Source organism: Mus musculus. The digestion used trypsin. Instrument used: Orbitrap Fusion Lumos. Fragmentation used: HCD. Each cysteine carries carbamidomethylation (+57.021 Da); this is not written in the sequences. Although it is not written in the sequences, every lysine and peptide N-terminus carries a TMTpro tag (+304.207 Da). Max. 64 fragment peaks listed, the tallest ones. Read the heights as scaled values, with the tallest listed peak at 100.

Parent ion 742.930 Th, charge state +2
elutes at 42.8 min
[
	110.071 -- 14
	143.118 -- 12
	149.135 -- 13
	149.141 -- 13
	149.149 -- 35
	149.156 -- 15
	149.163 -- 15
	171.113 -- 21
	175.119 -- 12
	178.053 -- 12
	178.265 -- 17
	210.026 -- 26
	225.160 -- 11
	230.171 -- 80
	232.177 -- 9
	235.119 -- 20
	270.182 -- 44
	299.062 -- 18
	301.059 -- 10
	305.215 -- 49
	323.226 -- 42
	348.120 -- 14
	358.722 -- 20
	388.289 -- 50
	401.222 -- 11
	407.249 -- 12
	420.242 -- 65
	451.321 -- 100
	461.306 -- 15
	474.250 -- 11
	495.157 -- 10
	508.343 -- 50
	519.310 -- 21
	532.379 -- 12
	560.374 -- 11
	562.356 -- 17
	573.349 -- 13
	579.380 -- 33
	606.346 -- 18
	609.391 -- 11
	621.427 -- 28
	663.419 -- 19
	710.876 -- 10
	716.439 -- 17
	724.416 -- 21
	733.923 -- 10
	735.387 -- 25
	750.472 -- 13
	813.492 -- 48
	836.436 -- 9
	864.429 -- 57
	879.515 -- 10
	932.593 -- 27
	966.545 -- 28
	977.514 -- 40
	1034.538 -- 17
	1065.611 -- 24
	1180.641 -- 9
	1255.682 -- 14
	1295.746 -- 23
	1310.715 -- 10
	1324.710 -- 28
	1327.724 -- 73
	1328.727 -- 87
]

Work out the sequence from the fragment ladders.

Precursor neutral mass is 1483.845 Da (m/z 742.930, charge state 2+).

With water plus a proton (19.018) as the starting point, the y ladder from the C-terminus reads:
y1 451.321: +432.303 = K(+304.21)
y2 508.343: +57.022 = G
y3 621.427: +113.084 = L/I
y4 750.472: +129.045 = E
y5 879.515: +129.043 = E
y6 966.545: +87.030 = S
y7 1065.611: +99.066 = V
From the end of the y ladder to the whole peptide (MH+): 419.24 = D with the terminal +304.21

b series, read from the N-terminus, starting from a proton (1.007):
b1 420.242: +419.235 = D with the terminal +304.21
b2 519.310: +99.068 = V
b3 606.346: +87.036 = S
b4 735.387: +129.041 = E
b5 864.429: +129.042 = E
b6 977.514: +113.085 = L/I
b7 1034.538: +57.024 = G
MH+ less water exceeds the last b ion by 432.30, corresponding to K(+304.21)

Assigned peptide DVSEELGK, theoretical mass 1483.838 Da. Note that the steps do not separate L from I.

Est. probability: 99%
What each peak is:
m/z 305.215: whole tag
m/z 420.242: b1
m/z 451.321: y1
m/z 508.343: y2
m/z 519.310: b2
m/z 606.346: b3
m/z 621.427: y3
m/z 733.923: precursor-H2O²⁺
m/z 735.387: b4
m/z 750.472: y4
m/z 836.436: a5
m/z 864.429: b5
m/z 879.515: y5
m/z 966.545: y6
m/z 977.514: b6
m/z 1034.538: b7
m/z 1065.611: y7